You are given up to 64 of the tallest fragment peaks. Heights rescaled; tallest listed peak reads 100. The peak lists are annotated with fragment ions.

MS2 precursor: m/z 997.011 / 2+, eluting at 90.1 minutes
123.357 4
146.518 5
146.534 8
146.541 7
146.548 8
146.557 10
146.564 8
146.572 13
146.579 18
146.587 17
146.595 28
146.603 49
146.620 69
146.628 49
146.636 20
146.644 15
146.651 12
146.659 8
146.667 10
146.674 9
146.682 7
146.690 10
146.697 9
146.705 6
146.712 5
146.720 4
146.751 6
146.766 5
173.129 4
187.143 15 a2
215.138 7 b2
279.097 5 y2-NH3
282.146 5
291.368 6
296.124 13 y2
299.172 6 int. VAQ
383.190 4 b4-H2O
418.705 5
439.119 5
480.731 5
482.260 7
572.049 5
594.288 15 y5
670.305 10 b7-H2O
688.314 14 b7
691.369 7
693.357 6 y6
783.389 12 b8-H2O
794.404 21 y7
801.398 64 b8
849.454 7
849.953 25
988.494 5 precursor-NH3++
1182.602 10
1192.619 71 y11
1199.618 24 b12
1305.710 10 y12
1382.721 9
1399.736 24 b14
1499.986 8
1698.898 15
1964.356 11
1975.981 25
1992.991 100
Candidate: TLADASELPTTVTVAQVNY (confidence 0.90)
Mods: none | Formula: C87H141N21O32 | Calculated monoisotopic mass: 1992.0052 Da | Explained intensity: 32% | Cleavages seen: 7 of 18 | Source protein: Nuclear respiratory factor 1 (NRF1, Q16656) | Organism: Homo sapiens | Measured neutral mass: 1992.007 Da | Order not shown by the fragments: T1-L2, A3-E7, P9-V12, A15-V17, N18-Y19

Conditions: This one is from Homo sapiens. The sample: run type: fraction series; strain: SK-N-MC expressing HLA-A*02:01; material: cells; health: Ewing sarcoma; treatment: untreated; extract: HLA class I peptides (bb7.2 immunoprecipitation); fraction: 3. The peptides were analyzed without enzymatic digestion. MS/MS acquired on Orbitrap Fusion.